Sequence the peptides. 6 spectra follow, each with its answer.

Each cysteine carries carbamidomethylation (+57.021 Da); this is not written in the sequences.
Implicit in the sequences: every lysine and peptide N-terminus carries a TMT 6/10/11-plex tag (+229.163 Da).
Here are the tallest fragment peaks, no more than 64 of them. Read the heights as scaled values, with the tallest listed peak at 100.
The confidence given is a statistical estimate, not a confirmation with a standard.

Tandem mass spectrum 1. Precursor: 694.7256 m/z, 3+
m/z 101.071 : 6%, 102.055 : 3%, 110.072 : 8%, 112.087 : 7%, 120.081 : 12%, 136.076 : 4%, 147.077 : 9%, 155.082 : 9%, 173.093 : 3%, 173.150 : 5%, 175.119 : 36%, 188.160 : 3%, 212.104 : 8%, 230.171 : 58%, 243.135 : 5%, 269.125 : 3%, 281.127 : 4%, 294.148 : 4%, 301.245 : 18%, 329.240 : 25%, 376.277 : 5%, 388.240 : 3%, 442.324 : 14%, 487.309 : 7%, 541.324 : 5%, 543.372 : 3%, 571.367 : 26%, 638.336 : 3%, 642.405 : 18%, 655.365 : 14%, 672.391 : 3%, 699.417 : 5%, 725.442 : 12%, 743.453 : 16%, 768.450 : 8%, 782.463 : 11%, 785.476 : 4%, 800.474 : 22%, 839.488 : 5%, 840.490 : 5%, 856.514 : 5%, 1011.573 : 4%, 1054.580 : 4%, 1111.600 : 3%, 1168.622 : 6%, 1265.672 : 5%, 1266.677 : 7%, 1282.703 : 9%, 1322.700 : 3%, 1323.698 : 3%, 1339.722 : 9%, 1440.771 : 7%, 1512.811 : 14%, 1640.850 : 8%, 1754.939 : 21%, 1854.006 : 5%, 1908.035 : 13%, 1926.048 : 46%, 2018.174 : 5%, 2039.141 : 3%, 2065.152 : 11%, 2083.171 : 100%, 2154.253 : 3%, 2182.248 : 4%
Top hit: VLEATGPGGSQAINNLRR
Conf.: almost certain, 99%
Fragment matches:
immonium Q 101.071
immonium E 102.055
immonium R-NH3 112.087
internal-GP 155.082
internal-AT 173.093
y1 175.119
internal-GPG 212.104
cleaved tag 230.171
internal-LE 243.135
internal-GPGG 269.125
a1 301.245
b1 329.240
b2 442.324
y4-NH3 541.324
a3 543.372
b3 571.367
b4 642.405
y5-NH3 655.365
y5 672.391
b5-H2O 725.442
b5 743.453
y6-NH3 768.450
b6-H2O 782.463
y6 785.476
b6 800.474
y7-NH3 839.488
y7 856.514
b9 1011.573
y9-NH3 1054.580
y10-NH3 1111.600
y11-NH3 1168.622
y12-NH3 1265.672
y12-NH3 iso1 1266.677
y12 1282.703
y13-NH3 1322.700
y13-NH3 iso1 1323.698
y13 1339.722
y14 1440.771
y16 1640.850

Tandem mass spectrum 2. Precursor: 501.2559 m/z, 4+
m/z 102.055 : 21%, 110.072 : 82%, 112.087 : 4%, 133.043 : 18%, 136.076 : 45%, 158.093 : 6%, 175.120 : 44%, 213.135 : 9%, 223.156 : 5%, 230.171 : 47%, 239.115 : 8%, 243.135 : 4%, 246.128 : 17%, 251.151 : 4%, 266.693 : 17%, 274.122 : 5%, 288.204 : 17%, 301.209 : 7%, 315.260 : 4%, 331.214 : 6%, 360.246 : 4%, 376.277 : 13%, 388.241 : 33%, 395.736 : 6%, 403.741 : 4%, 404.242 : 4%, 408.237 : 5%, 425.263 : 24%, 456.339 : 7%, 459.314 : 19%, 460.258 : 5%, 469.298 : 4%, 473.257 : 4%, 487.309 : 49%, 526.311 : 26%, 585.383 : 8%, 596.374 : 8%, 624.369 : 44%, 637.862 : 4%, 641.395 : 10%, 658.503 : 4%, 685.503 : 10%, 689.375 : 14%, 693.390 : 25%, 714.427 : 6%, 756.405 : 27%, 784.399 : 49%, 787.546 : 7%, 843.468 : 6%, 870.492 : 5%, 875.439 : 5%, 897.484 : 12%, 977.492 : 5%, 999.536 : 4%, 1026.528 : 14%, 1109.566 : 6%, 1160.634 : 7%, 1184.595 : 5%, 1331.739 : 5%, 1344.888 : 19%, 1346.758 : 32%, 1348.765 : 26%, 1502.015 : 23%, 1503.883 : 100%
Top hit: ASVHCLETGEYTHIR
Conf.: almost certain, 99%
Fragment matches:
immonium E 102.055
immonium H 110.072
immonium R-NH3 112.087
immonium C(cam) 133.043
immonium Y 136.076
y1-NH3 158.093
y1 175.120
y3++ 213.135
internal-HI-CO 223.156
cleaved tag 230.171
internal-TH 239.115
internal-LE 243.135
internal-CL-CO 246.128
internal-HI 251.151
internal-CL 274.122
y2 288.204
b1 301.209
a2 360.246
b2 388.241
y3-NH3 408.237
y3 425.263
a3 459.314
b3-H2O 469.298
b3 487.309
y4 526.311
a4 596.374
b4 624.369
y5 689.375
a5 756.405
b5 784.399
y7 875.439
b6 897.484
b7 1026.528
b8-H2O 1109.566
b9 1184.595

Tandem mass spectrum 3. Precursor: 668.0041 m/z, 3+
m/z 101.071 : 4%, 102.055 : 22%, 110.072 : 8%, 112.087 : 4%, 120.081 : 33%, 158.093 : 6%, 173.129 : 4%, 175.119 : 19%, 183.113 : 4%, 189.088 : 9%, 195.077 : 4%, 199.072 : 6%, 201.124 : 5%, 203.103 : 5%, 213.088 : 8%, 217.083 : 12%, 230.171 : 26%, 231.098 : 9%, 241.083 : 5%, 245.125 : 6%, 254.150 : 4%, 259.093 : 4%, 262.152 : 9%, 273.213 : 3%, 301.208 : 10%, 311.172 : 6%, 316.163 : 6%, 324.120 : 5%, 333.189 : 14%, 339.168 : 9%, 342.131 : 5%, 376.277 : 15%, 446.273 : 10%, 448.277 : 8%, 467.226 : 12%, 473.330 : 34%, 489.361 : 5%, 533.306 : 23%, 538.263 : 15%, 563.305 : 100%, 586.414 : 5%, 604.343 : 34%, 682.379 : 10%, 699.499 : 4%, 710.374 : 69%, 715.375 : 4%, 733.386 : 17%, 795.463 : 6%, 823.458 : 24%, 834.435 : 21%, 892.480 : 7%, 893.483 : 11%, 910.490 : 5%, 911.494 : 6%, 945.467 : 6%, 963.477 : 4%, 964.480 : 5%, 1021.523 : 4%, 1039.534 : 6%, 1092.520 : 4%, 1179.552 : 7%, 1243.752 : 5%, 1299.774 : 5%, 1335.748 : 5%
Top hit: AFDFLSEETEASLASR
Conf.: almost certain, 99%
Fragment matches:
immonium E 102.055
immonium R-NH3 112.087
immonium F 120.081
y1-NH3 158.093
internal-LS-CO 173.129
y1 175.119
internal-LS-H2O 183.113
internal-SE-CO 189.088
internal-SE-H2O 199.072
internal-LS 201.124
internal-ET-CO 203.103
internal-ET-H2O 213.088
internal-SE 217.083
cleaved tag 230.171
internal-ET 231.098
internal-EE-H2O 241.083
y2-NH3 245.125
internal-EE 259.093
y2 262.152
a1 273.213
b1 301.208
y3-NH3 316.163
y3 333.189
y4 446.273
b2 448.277
y5 533.306
b3 563.305
y6 604.343
a4 682.379
b4 710.374
y7-H2O 715.375
y7 733.386
a5 795.463
b5 823.458
y8 834.435
b6-H2O 892.480
b6 910.490
y9-H2O 945.467
y9 963.477
y9 iso1 964.480
b7-H2O 1021.523
b7 1039.534
y10 1092.520
y11 1179.552

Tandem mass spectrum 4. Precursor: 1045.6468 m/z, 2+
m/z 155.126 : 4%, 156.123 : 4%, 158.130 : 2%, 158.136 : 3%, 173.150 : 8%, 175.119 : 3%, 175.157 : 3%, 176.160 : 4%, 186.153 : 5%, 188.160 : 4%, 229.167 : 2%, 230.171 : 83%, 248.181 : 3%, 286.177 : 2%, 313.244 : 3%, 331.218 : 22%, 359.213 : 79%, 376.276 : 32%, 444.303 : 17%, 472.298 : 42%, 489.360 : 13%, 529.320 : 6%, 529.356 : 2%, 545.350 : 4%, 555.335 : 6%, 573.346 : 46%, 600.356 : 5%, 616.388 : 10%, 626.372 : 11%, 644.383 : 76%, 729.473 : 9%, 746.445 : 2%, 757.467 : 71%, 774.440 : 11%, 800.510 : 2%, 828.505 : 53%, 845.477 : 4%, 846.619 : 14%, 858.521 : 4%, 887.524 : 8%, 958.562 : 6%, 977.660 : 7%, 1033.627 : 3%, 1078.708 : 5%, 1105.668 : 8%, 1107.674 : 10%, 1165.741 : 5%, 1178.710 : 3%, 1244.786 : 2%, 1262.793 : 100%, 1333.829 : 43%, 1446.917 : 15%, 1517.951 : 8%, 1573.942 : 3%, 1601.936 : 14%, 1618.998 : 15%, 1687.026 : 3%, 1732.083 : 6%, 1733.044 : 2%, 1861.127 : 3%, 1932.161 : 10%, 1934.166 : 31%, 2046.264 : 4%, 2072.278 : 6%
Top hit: EITALAPSTMKIK
Conf.: almost certain, 99%
Fragment matches:
cleaved tag 230.171
internal-ITA 286.177
a1 331.218
b1 359.213
y1 376.276
a2 444.303
b2 472.298
y2 489.360
a3 545.350
b3-H2O 555.335
b3 573.346
a4 616.388
b4-H2O 626.372
b4 644.383
a5 729.473
b5 757.467
internal-PSTMK 774.440
a6 800.510
b6 828.505
y3 846.619
internal-PSTMKI 887.524
y4 977.660
y5 1078.708
y6 1165.741
y7-H2O 1244.786
y7 1262.793
y8 1333.829
y9 1446.917
y10 1517.951
a11 1573.942
b11 1601.936
y11 1618.998
y12 1732.083

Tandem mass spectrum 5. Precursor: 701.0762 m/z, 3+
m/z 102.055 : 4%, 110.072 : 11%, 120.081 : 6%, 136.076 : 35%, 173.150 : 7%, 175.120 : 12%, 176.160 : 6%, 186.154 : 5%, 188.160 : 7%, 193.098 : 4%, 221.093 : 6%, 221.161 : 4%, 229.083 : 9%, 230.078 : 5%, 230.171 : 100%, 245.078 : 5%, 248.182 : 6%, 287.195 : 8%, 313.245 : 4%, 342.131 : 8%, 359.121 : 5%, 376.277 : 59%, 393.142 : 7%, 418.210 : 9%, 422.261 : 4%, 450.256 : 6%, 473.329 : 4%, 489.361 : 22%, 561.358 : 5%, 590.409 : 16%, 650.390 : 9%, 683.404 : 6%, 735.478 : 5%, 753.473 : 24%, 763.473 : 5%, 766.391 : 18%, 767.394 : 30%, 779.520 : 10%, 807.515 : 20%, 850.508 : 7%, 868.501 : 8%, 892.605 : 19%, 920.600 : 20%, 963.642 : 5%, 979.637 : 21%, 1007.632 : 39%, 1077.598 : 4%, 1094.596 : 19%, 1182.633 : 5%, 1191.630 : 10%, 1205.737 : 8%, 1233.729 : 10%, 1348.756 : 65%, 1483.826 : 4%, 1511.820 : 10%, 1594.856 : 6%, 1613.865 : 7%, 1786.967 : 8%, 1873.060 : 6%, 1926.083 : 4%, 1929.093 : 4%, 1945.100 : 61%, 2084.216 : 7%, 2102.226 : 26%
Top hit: GYKLSPEDYTLK
Conf.: almost certain, 99%
Fragment matches:
immonium E 102.055
immonium Y 136.076
cleaved tag 230.171
internal-ED 245.078
b1 287.195
internal-PED 342.131
y1 376.277
a2 422.261
b2 450.256
y2 489.361
y3 590.409
y4 753.473
a3 779.520
b3 807.515
y5 868.501
a4 892.605
b4 920.600
a5 979.637
b5 1007.632
y7 1094.596
a7 1205.737
b7 1233.729
b8 1348.756
a9 1483.826
b9 1511.820
b10-H2O 1594.856

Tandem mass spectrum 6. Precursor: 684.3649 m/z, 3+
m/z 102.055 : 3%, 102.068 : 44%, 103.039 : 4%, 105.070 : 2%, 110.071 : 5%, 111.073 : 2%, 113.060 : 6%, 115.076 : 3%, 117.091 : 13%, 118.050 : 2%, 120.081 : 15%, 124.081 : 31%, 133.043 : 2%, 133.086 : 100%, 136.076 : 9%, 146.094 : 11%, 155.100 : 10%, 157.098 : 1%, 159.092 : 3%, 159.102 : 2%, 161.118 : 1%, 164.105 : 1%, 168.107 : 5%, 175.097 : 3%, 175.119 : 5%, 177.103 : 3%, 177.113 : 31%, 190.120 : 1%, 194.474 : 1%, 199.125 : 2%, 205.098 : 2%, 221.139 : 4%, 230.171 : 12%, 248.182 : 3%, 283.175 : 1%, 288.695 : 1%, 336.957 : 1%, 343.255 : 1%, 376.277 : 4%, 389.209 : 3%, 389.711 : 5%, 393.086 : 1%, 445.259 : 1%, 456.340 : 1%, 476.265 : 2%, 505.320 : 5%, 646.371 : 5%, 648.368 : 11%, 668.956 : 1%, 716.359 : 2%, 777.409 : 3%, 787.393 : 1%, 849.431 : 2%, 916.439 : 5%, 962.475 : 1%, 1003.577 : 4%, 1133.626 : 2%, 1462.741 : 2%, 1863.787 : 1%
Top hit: RFDEILEASDGIMVAR
Conf.: highly likely, 90%
Fragment matches:
immonium E 102.055
immonium F 120.081
y1 175.119
cleaved tag 230.171
b4++ 389.209
y4 476.265
y6 646.371
b3 648.368
b4 777.409
b6 1003.577
b11 1462.741

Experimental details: The analysed material came from Homo sapiens. Protein digestion was performed with trypsin. What were the spectra measured on? Q Exactive HF-X. Fragment m/z values are singly charged equivalents where a charge could be assigned, and as recorded otherwise.